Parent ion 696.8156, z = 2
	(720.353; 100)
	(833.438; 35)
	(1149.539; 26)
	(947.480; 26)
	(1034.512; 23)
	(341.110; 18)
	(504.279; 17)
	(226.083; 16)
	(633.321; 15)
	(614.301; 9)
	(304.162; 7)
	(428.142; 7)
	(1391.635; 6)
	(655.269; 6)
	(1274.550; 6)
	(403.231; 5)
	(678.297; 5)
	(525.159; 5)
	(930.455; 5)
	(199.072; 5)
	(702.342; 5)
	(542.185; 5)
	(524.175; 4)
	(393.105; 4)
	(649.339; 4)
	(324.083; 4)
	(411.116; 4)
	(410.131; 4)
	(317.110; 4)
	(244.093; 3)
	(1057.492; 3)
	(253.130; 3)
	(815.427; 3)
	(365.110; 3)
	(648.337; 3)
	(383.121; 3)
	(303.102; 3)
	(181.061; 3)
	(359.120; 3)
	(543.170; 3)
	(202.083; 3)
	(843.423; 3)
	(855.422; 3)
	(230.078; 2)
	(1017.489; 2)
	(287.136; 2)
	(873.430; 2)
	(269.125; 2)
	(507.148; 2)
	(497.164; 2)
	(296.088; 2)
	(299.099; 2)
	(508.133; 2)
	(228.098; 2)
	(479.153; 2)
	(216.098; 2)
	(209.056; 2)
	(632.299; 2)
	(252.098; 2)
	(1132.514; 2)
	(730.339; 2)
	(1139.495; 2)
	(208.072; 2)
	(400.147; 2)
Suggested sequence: ENDSNISETVER
Certainty: 99%
Modifications: none
Chemical formula: C54H89N17O26
Calculated mass: 1391.6165 Da
Precursor mass error: +0.1 ppm
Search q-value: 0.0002
Organism: Saccharomyces cerevisiae
Precursor neutral mass: 1391.617 Da
Residues the ladder does not order: E11-R12
What each peak is:
	(720.353; 100) = y6+
	(833.438; 35) = y7+
	(1149.539; 26) = y10+
	(947.480; 26) = y8+
	(1034.512; 23) = y9+
	(341.110; 18) = b3-H2O+
	(504.279; 17) = y4+
	(226.083; 16) = b2-H2O+
	(633.321; 15) = y5+
	(614.301; 9) = unknown
	(304.162; 7) = y2+
	(428.142; 7) = b4-H2O+
	(1391.635; 6) = unknown
	(655.269; 6) = b6-H2O+
	(1274.550; 6) = unknown
	(403.231; 5) = y3+
	(678.297; 5) = unknown
	(525.159; 5) = unknown
	(930.455; 5) = y8-NH3+
	(199.072; 5) = unknown
	(702.342; 5) = y6-H2O+
	(542.185; 5) = b5-H2O+
	(524.175; 4) = unknown
	(393.105; 4) = unknown
	(649.339; 4) = unknown
	(324.083; 4) = unknown
	(411.116; 4) = unknown
	(410.131; 4) = unknown
	(317.110; 4) = internal NDS
	(244.093; 3) = b2+
	(1057.492; 3) = unknown
	(253.130; 3) = unknown
	(815.427; 3) = y7-H2O+
	(365.110; 3) = unknown
	(648.337; 3) = unknown
	(383.121; 3) = unknown
	(303.102; 3) = unknown
	(181.061; 3) = unknown
	(359.120; 3) = b3+
	(543.170; 3) = b5-NH3+
	(202.083; 3) = internal SN
	(843.423; 3) = unknown
	(855.422; 3) = unknown
	(230.078; 2) = internal ND
	(1017.489; 2) = y9-NH3+
	(287.136; 2) = y2-NH3+
	(873.430; 2) = unknown
	(269.125; 2) = unknown
	(507.148; 2) = unknown
	(497.164; 2) = unknown
	(296.088; 2) = unknown
	(299.099; 2) = internal NDS-H2O
	(508.133; 2) = unknown
	(228.098; 2) = unknown
	(479.153; 2) = unknown
	(216.098; 2) = a2+
	(209.056; 2) = unknown
	(632.299; 2) = y11++
	(252.098; 2) = unknown
	(1132.514; 2) = y10-NH3+
	(730.339; 2) = unknown
	(1139.495; 2) = unknown
	(208.072; 2) = unknown
	(400.147; 2) = unknown

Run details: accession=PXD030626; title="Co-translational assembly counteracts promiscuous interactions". Sample species: Saccharomyces cerevisiae. Sample conditions: material: affinity pull-down eluate. The protease here was trypsin. The instrument was Orbitrap Fusion Lumos. The software merged each recognised isotope cluster into one peak at charge 1.